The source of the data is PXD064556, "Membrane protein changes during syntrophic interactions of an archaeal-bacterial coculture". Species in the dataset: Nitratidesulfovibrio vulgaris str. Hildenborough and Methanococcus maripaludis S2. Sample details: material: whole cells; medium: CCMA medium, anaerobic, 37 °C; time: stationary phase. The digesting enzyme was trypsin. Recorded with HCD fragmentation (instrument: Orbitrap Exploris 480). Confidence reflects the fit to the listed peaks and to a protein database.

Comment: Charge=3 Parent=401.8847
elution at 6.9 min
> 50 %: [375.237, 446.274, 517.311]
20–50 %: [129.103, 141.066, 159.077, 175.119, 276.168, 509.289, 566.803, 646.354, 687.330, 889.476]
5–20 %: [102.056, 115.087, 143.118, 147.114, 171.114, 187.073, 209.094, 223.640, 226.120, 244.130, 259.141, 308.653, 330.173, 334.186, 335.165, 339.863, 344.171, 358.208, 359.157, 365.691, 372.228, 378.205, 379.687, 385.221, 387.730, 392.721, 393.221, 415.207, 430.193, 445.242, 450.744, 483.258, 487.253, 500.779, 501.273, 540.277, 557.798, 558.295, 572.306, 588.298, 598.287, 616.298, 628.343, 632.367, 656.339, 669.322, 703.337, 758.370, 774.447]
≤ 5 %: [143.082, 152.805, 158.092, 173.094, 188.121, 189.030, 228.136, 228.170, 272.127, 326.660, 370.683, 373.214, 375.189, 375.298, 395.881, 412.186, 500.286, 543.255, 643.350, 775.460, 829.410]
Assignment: ADKDKEAAVTR
Conf.: 99%
PTMs: none
Molecular formula: C49H86N16O19
Precursor mass error: +5.6 ppm
Explained intensity: 75%
Protein: Protein DVU_0535 (DVU_0535, P33389)
Position in protein: 322-332
Observed mass: 1202.632 Da
Fragment matches:
102.056  Imm-E
115.087  internal-AA-CO
143.082  internal-AA
143.118  internal-AV-CO
158.092  y1-NH3
159.077  a2
171.114  internal-AV
175.119  y1
187.073  b2
188.121  y3++
223.640  y4++
244.130  internal-DK
259.141  y2-NH3
272.127  internal-EAA
276.168  y2
335.165  b6-H2O++
339.863  y9+++
344.171  b6++
358.208  y3-NH3
359.157  internal-DKD
370.683  b7-H2O++
372.228  internal-KDK
375.237  y3
378.205  y10+++
379.687  b7++
387.730  y7++
395.881  p-H2O+++
412.186  b4-H2O
415.207  b8++
430.193  b4
445.242  y8++
446.274  y4
487.253  internal-DKDK
500.286  y5-NH3
500.779  y9-NH3++
509.289  y9++
517.311  y5
540.277  b5-H2O
557.798  y10-H2O++
558.295  b5
566.803  y10++
628.343  y6-H2O
646.354  y6
669.322  b6-H2O
687.330  b6
758.370  b7
774.447  y7
829.410  b8
889.476  y8